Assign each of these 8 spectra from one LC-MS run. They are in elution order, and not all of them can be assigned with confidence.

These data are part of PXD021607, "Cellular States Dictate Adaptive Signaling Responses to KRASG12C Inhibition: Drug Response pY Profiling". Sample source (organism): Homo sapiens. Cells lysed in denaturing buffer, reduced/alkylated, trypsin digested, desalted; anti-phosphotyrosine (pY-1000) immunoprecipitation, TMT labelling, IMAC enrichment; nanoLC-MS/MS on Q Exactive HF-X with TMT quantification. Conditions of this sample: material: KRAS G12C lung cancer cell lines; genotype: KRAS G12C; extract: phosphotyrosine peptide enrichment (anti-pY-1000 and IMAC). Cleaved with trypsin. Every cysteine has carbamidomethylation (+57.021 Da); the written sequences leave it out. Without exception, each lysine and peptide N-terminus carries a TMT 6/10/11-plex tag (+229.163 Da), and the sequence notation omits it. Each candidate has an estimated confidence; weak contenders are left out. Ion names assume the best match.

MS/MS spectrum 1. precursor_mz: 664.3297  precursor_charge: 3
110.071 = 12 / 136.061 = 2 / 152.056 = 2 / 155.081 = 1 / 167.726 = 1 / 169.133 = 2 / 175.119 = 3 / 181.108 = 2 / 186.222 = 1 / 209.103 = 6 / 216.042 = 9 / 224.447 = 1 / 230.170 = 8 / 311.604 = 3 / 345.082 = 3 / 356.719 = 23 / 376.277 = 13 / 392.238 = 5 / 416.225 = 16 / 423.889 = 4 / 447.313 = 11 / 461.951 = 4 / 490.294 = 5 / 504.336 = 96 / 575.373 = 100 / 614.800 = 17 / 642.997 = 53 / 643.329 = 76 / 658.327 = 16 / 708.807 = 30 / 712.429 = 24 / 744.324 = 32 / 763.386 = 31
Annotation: imm. H 110.071, internal-AH-28 181.108, internal-AH 209.103, imm. Y(ph) 216.042, tag ion 230.170, internal-TY[+79.9663] 345.082, y5^2 356.719, y1 376.277, y6^2 392.238, y2 447.313, b2 490.294, y3 504.336, y4 575.373, y9^2 614.800, prec-64^3 642.997, prec-64^3 iso1 643.329, prec-18^3 658.327, b10^2 708.807, y5 712.429, b11^2 744.324, b5 763.386
Candidate peptides:
- LM[+15.9949]TGDTY[+79.9663]TAHAGAK (0.98)
Modifications: oxidation on M2 and phosphorylation on Y7
Chemical formula: C77[13C]8H138N19[15N]2O29PS
Calculated monoisotopic mass: 1989.9637 Da
Precursor error: +1.8 ppm
Explained intensity: 93%
Residues the ladder does not order: L1-M2, T3-D5, T6-T8

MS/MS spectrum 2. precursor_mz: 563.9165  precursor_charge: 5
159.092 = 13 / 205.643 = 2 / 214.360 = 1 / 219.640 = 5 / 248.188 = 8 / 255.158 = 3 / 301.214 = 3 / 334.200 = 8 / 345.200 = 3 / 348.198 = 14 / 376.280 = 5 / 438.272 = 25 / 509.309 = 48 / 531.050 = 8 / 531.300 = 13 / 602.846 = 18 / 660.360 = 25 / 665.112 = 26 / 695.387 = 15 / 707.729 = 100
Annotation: imm. W 159.092, b2^2 219.640, b3^2 255.158, b1 301.214, b4^2 348.198, y1 376.280, b2 438.272, b3 509.309, y5^2 602.846, y6^2 660.360, b4 695.387, y11^3 707.729
Candidate peptides:
- AHAWPSPYKDY[+79.9663]EVKK (0.80)
- AHAWPSPY[+79.9663]KDYEVKK (0.05)
- anything else (0.15)

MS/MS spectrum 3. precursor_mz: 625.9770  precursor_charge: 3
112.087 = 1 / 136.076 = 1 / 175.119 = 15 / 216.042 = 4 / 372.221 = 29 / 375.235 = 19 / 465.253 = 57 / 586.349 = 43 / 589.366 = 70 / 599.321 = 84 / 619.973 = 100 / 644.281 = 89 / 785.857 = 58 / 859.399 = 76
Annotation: imm. R-17 112.087, imm. Y 136.076, y1 175.119, imm. Y(ph) 216.042, b6^2 372.221, y3 375.235, b8^2 465.253, y5 589.366, prec-18^3 619.973, b10^2 644.281, b13-18^2 785.857
Candidate peptides:
- GGVGSRADY[+79.9663]DTLSLR (0.90)
Modifications: phosphorylation on Y9
Chemical formula: C73[13C]4H128N22[15N]O29P
Calculated monoisotopic mass: 1874.9090 Da
Precursor error: +0.1 ppm
Explained intensity: 69%
Residues the ladder does not order: G1-R6, A7-D8, Y9-D10, T11-L12, S13-L14

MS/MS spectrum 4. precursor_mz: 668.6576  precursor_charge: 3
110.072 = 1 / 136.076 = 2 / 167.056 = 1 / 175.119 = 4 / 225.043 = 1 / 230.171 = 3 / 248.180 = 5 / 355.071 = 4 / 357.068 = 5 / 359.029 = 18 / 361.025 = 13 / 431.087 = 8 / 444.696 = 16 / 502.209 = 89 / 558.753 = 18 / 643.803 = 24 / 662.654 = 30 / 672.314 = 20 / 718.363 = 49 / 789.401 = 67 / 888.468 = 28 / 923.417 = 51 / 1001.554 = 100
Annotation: imm. Y 136.076, y1 175.119, tag ion 230.171, b5^2 444.696, b6^2 502.209, b7^2 558.753, b9^2 643.803, prec-18^3 662.654, b10^2 672.314, y8 718.363, y9 789.401, y10 888.468, y11 1001.554
Candidate peptides:
- Y[+79.9663]GSRDDLVAGPGFGGAR (0.70)
- YGS[+79.9663]RDDLVAGPGFGGAR (0.15)

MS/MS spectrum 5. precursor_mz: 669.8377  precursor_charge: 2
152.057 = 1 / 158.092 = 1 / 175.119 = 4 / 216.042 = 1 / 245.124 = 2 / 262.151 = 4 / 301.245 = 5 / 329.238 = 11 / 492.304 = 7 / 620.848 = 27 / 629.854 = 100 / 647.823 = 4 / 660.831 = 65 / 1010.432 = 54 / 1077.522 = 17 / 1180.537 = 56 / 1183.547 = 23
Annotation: y1-17 158.092, y1 175.119, imm. Y(ph) 216.042, y2-17 245.124, y2 262.151, a1 301.245, b1 329.238, b2 492.304, prec-98^2 620.848, prec-18^2 660.831, y7 1010.432, b6 1077.522
Candidate peptides:
- VYTY[+79.9663]IQSR (0.95)
Modifications: phosphorylation on Y4
Chemical formula: C55[13C]4H93N13[15N]O19P
Calculated monoisotopic mass: 1337.6584 Da
Precursor error: +1.9 ppm
Explained intensity: 52%
Residues the ladder does not order: T3-Q6

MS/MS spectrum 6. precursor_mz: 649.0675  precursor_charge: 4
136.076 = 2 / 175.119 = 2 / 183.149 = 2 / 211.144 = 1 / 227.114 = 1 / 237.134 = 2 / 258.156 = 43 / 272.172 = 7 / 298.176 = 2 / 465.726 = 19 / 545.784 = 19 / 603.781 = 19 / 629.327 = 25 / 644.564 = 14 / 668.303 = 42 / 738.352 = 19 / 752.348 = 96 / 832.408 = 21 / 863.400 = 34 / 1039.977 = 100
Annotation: imm. Y 136.076, y1 175.119, internal-PL-28 183.149, internal-PL 211.144, y4^2 258.156, y2 272.172, internal-PLS 298.176, b5^2 465.726, y9^2 545.784, b7^2 603.781, internal-PAPLSY 629.327, prec-18^4 644.564, b8^2 668.303, b10^2 752.348, y14^2 832.408, y7-17 863.400, b15^2 1039.977
Candidate peptides:
- GY[+79.9663]FPRFEEPAPLSYDSRPR (0.90)
Modifications: phosphorylation on Y2
Chemical formula: C113[13C]4H171N29[15N]O35P
Calculated monoisotopic mass: 2592.2365 Da
Precursor error: +1.7 ppm
Explained intensity: 95%
Residues the ladder does not order: G1-R5, F6-E7, P9-A10, P11-D15, S16-R17

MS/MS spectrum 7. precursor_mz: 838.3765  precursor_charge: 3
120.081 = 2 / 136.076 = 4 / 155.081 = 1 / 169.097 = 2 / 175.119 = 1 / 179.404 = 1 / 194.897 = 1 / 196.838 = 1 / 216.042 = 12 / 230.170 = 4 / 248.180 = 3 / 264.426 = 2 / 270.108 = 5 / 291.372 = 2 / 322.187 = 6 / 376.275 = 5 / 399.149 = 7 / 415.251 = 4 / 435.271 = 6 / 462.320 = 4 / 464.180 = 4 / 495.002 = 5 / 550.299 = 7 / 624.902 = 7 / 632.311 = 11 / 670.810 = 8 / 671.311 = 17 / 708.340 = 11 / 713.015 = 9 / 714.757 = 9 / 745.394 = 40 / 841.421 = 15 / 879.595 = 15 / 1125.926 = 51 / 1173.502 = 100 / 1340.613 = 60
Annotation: imm. F 120.081, imm. Y 136.076, internal-PG 155.081, y1 175.119, imm. Y(ph) 216.042, tag ion 230.170, internal-PGD 270.108, y2 322.187, internal-PGDE 399.149, y3 435.271, y4 550.299, b4 632.311, y11^2 670.810, b5 745.394, y6 841.421, b8 1173.502, y11 1340.613
Candidate peptides:
- ESEGLY[+79.9663]GQPGDETYQDIFR (0.90)
Modifications: phosphorylation on Y6
Chemical formula: C104[13C]4H159N25[15N]O41P
Calculated monoisotopic mass: 2512.0998 Da
Precursor error: +3.1 ppm
Explained intensity: 65%
Residues the ladder does not order: E1-G4, Y6-Q8, P9-T13, Y14-Q15

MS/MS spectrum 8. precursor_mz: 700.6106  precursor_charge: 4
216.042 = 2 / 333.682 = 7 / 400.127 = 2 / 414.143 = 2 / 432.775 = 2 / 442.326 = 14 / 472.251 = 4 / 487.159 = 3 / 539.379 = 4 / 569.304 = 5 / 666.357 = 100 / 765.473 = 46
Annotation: imm. Y(ph) 216.042, y6^2 333.682, internal-GVY[+79.9663] 400.127, internal-VY[+79.9663]A 414.143, b2 442.326, y4 472.251, internal-SGVY[+79.9663] 487.159, b3 539.379, y5 569.304, y6 666.357, b5 765.473
Candidate peptides:
- VLPPEVADGGVVDSGVY[+79.9663]AVPPPAER (0.90)
Modifications: phosphorylation on Y17
Chemical formula: C120[13C]4H197N29[15N]O41P
Calculated monoisotopic mass: 2798.4095 Da
Precursor error: +1.4 ppm
Explained intensity: 99%
Residues the ladder does not order: V1-L2, P4-E5, V6-V19, P22-R25